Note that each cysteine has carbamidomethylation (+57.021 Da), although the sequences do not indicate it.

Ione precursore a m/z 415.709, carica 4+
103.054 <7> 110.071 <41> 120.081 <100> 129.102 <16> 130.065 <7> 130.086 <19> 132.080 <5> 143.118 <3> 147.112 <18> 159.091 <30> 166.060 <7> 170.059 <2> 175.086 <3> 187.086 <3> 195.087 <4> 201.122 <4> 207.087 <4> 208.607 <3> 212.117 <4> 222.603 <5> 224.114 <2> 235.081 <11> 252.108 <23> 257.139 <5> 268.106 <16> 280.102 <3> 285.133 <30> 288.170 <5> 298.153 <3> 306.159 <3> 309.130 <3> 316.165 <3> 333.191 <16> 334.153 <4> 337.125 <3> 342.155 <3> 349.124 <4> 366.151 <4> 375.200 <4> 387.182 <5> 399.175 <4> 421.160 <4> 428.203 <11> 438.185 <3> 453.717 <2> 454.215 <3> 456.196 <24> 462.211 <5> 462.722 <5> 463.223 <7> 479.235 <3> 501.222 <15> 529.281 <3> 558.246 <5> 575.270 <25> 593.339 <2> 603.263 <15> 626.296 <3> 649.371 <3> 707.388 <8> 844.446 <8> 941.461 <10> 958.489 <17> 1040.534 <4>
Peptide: FHGGGFVNHNLFWK
Reliability: confident, 99%
Elemental formula: C81H106N22O17; Calculated monoisotopic mass: 1658.8106 Da; Matched intensity: 75%; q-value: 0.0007; Protein: Superoxide dismutase (DASC09_019920, A0AAV5QJ74); Position in protein: 97-110; Neutral mass: 1658.807 Da; Residues whose order the peaks leave open: F1-H2, L11-F12
Assignments: 110.071 = imm. H | 120.081 = imm. F | 129.102 = y1-H2O | 130.086 = y1-NH3 | 147.112 = y1 | 159.091 = imm. W | 195.087 = int HG | 224.114 = int NH-CO | 252.108 = int NH | 257.139 = a2 | 285.133 = b2 | 306.159 = int FW-CO | 309.130 = int HGGG | 316.165 = y2-NH3 | 333.191 = y2 | 334.153 = int FW | 342.155 = b3 | 366.151 = int NHN | 375.200 = int NLF | 399.175 = b4 | 428.203 = a5 | 438.185 = b5-H2O | 456.196 = b5 | 479.235 = int NHNL | 529.281 = y8^2 | 575.270 = a6 | 593.339 = y4 | 603.263 = b6 | 707.388 = y5 | 844.446 = y6 | 941.461 = y7-NH3 | 958.489 = y7 | 1040.534 = y8-NH3

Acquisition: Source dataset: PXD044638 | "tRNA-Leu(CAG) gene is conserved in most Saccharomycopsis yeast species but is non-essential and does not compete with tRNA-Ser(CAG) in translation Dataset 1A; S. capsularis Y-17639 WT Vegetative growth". Biological source: Saccharomycopsis capsularis. The sample: strain: NRRL Y-17639; genotype: wild type; material: cells; medium: YPD agar; time: vegetative growth, 3 days. For digestion, trypsin was used. Spectra were acquired on Q Exactive. Processing: isotope clusters collapsed and converted to charge 1; other peaks left as measured.